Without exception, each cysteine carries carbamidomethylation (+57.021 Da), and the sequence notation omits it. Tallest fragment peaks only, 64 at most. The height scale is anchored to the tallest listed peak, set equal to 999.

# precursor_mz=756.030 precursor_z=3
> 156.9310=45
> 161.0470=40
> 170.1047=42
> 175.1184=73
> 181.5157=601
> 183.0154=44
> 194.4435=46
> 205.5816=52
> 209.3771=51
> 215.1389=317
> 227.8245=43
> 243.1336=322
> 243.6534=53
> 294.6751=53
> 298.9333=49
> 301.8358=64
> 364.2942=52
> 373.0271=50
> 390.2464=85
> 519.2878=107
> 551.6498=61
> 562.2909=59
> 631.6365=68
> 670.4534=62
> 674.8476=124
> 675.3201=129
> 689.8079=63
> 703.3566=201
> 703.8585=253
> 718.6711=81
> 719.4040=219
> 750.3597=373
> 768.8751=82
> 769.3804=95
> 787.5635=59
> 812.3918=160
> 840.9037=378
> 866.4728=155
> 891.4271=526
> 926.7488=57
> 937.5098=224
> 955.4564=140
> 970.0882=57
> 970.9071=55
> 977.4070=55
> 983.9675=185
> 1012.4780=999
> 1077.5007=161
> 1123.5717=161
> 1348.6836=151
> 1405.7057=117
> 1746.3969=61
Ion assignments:
y1 175.1184
y3 390.2464
y4 519.2878
y6 719.4040
y7 866.4728
y8 937.5098
y10 1123.5717
y10++ 562.2909
y12 1348.6836
y12++ 674.8476
y13 1405.7057
y13++ 703.3566
y14++ 768.8751
y15++ 812.3918
y16++ 840.9037
y17++ 891.4271
y19++ 955.4564
y20++ 983.9675
y21++ 1012.4780
y21+++ 675.3201
b2 243.1336
a2 215.1389
prec-NH3+++ 750.3597
y13++ isotope 703.8585
y14++ isotope 769.3804
Assignment: LEGGGATGSMGPQGEAFTVESKR
P(correct): 99%
Formula: C94H152N28O35S
Calculated mass: 2265.0696 Da
Cleavages seen: 16 of 22
Protein match: Uncharacterized protein (CHLRE_01g025400v5, A0A2K3E6E5)
Protein's organism: Chlamydomonas reinhardtii
Observed mass: 2265.068 Da

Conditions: Organism(s): Chlamydomonas reinhardtii. Enzyme used for proteolysis: trypsin. Measurements were performed with Orbitrap Eclipse as the instrument.